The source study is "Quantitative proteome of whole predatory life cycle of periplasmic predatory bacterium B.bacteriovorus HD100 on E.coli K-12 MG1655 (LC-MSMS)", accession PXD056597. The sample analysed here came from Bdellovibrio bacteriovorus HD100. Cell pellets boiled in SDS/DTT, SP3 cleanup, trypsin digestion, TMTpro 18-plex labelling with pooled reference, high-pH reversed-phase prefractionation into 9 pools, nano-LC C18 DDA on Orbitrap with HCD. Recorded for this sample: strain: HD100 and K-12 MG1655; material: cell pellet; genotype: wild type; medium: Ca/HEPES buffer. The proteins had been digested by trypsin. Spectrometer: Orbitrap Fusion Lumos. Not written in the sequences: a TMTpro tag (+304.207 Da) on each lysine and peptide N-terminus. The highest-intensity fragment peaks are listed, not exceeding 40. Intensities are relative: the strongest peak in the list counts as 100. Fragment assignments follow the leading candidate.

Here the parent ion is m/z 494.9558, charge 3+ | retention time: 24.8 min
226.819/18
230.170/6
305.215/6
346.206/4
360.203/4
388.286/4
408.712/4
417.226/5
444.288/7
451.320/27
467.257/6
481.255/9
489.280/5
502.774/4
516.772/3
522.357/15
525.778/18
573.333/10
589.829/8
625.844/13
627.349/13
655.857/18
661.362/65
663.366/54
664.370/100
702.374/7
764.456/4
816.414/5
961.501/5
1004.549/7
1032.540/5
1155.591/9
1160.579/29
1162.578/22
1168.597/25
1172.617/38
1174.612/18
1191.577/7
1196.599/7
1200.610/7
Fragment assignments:
451.320: y1+
522.357: y2+
764.456: y4+
360.203: b3++
417.226: b4++
961.501: b5+
481.255: b5++
1032.540: b6+
516.772: b6++
502.774: y6-H2O++
573.333: b2-NH3+
702.374: b3-NH3+
816.414: b4-NH3+
408.712: b4-NH3++
1004.549: a6+
489.280: precursor-NH3+++
305.215: intact tag
Peptide call: REENQAK (0.98)
Elemental formula: C50[13C]14H109N15[15N]4O20
Calculated monoisotopic mass: 1481.8447 Da
Error: +0.6 ppm
Share of listed intensity explained: 20%
Cleavages seen: 4 of 6
From protein: Methyl-accepting chemotaxis protein (trg, Q6MJZ4)
Residues: 121-127
Species: Bdellovibrio bacteriovorus
Measured neutral mass: 1481.846 Da
Order not shown by the fragments: R1-E3